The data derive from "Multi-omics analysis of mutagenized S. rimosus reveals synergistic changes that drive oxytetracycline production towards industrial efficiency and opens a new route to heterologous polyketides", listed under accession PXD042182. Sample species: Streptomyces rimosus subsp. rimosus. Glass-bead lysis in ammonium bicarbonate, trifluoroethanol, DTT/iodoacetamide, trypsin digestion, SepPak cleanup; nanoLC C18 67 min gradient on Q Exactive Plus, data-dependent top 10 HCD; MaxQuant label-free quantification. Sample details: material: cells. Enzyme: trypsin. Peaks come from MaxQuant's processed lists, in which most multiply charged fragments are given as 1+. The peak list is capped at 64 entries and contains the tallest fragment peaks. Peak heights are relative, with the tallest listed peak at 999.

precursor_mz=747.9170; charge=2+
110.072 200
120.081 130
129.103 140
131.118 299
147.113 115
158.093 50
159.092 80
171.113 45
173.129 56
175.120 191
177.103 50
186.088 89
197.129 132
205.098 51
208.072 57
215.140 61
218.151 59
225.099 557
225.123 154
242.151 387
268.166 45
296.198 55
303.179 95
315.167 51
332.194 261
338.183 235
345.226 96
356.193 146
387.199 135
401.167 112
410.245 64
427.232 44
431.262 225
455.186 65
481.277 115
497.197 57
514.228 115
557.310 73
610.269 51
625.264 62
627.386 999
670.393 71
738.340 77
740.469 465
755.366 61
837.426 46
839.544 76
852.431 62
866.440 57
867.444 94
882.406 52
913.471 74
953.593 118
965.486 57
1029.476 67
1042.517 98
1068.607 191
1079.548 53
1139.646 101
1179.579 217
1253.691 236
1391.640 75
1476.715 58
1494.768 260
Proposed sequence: LQNADNVLPVVNAK
How sure: firm, 99%
Modifications: none | Molecular formula: C65H111N19O21 | Calculated mass: 1493.8202 Da | Intensity explained: 51% | Bond coverage: 10 of 13 | Precursor neutral mass: 1493.819 Da | Order not fixed by the main ion series: L1-Q2, D5-N6, P9-V10
Peak annotations:
110.072 200 ?
120.081 130 ?
129.103 140 y1-H2O
131.118 299 ?
147.113 115 y1
158.093 50 int NA-CO
159.092 80 ?
171.113 45 ?
173.129 56 ?
175.120 191 ?
177.103 50 ?
186.088 89 int NA
197.129 132 int PV
205.098 51 ?
208.072 57 ?
215.140 61 ?
218.151 59 y2
225.099 557 ?
225.123 154 b2-NH3
242.151 387 b2
268.166 45 ?
296.198 55 int PVV
303.179 95 ?
315.167 51 y3-NH3
332.194 261 y3
338.183 235 b3-H2O
345.226 96 ?
356.193 146 b3
387.199 135 ?
401.167 112 ?
410.245 64 ?
427.232 44 b4
431.262 225 y4
455.186 65 ?
481.277 115 int PVVNA
497.197 57 ?
514.228 115 ?
557.310 73 ?
610.269 51 ?
625.264 62 ?
627.386 999 y6
670.393 71 ?
738.340 77 b7-NH3
740.469 465 y7
755.366 61 b7
837.426 46 ?
839.544 76 y8
852.431 62 ?
866.440 57 ?
867.444 94 ?
882.406 52 ?
913.471 74 ?
953.593 118 ?
965.486 57 ?
1029.476 67 ?
1042.517 98 ?
1068.607 191 y10
1079.548 53 ?
1139.646 101 y11
1179.579 217 ?
1253.691 236 y12
1391.640 75 ?
1476.715 58 ?
1494.768 260 ?